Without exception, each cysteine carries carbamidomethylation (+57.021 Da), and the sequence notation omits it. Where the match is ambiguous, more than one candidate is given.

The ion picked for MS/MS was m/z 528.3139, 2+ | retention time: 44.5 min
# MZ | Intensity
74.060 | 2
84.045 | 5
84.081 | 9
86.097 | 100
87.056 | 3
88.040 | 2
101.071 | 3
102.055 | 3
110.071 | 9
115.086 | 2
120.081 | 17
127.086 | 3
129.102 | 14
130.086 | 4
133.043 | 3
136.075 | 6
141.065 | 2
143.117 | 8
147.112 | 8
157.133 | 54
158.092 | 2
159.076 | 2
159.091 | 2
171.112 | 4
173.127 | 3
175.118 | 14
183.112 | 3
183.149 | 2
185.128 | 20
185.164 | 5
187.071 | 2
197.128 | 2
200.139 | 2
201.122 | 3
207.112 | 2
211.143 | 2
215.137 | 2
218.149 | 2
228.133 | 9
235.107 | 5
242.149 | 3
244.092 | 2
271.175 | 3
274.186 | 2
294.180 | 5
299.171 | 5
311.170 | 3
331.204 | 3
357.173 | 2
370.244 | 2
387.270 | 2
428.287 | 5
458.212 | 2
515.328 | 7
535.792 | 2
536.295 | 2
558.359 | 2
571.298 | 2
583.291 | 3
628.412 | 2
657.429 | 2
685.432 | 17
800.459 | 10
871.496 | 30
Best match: AIADGIQLVR
Confidence: very high
Mods: none
Formula: C46H82N14O14
Calculated monoisotopic mass: 1054.6135 Da
Bond coverage: 8 of 9
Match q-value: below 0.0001
Order not fixed by the main ion series: A1-I2
Matched peaks: 175.118 [y1] | 274.186 [y2] | 387.270 [y3] | 515.328 [y4] | 628.412 [y5] | 685.432 [y6] | 800.459 [y7] | 871.496 [y8] | 185.128 [b2] | 158.092 [y1-17] | 370.244 [y3-17] | 157.133 [a2] | 143.117 [int(GI-28)] | 159.076 [int(AD-28)] | 171.112 [int(GI)] | 187.071 [int(AD)] | 242.149 [int(IQ)] | 244.092 [int(ADG)] | 299.171 [int(GIQ)] | 357.173 [int(IADG)] | 84.045 [imm. Q-17] | 86.097 [imm. L/I] | 88.040 [imm. D] | 101.071 [imm. Q]

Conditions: Source species: Phaeodactylum tricornutum. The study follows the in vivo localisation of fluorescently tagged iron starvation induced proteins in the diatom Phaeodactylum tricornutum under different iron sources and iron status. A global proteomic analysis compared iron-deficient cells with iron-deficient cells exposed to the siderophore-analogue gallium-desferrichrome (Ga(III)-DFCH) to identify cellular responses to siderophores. Sample details: material: cells. Cleaved with trypsin. The spectra were recorded on Q Exactive Plus.